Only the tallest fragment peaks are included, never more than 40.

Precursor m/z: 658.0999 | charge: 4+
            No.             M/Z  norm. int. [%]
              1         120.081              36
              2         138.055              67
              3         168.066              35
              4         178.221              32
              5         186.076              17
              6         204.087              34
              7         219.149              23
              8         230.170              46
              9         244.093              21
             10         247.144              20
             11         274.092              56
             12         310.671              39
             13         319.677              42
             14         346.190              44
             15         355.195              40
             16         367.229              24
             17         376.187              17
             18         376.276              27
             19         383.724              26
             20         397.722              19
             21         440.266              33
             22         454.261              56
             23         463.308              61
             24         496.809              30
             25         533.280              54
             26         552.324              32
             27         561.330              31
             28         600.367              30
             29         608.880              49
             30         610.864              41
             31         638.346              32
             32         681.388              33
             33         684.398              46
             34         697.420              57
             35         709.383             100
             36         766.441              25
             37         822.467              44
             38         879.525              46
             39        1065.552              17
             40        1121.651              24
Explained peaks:
  120.081 imm F
  219.149 internal-VF-CO
  230.170 intact tag
  244.093 internal-QD
  247.144 internal-VF
  310.671 b4-H2O++
  319.677 b4++
  346.190 b5-H2O++
  355.195 b5++
  367.229 b1
  376.187 internal-FVE
  376.276 y1
  383.724 y5-H3PO4++
  440.266 y6-H3PO4++
  454.261 b2
  463.308 y2
  496.809 y7-H3PO4++
  533.280 b8++
  561.330 y8-H3PO4++
  600.367 y3
  610.864 y9-H3PO4++
  638.346 b4
  681.388 a5
  684.398 y10-H3PO4++
  697.420 y4
  709.383 b5
  766.441 y5-H3PO4
  822.467 b6
  879.525 y6-H3PO4
  1065.552 b8
  1121.651 y8-H3PO4
Leading candidate: [+229.1629]-HSPSALQDVFVELLS[+79.9663]PHSK[+229.1629] (99%)
Modified residues: a TMT 6/10/11-plex tag on the N-terminus, phosphorylation on S15 and a TMT 6/10/11-plex tag on K19 | Molecular formula: C110[13C]8H188N27[15N]2O36P | Mass error: -0.5 ppm | Share of listed intensity explained: 77% | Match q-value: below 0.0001 | Precursor neutral mass: 2628.370 Da | Stretches of unproven order: P3-S4, Q7-D8, V9-S15

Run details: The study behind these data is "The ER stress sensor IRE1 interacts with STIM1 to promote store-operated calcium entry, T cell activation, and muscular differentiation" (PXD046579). The sample was prepared from Mus musculus. Experimental condition: strain: mouse embryonic fibroblasts; material: cells; medium: 25 mM glucose medium; extract: Fe-NTA phosphopeptide enrichment; mixed genotypes: IRE1 knockout and IRE1 knockout with IRE1-HA re-expression. The proteins underwent trypsin digestion. Fragmentation was carried out by HCD, with Orbitrap Fusion Lumos as the instrument.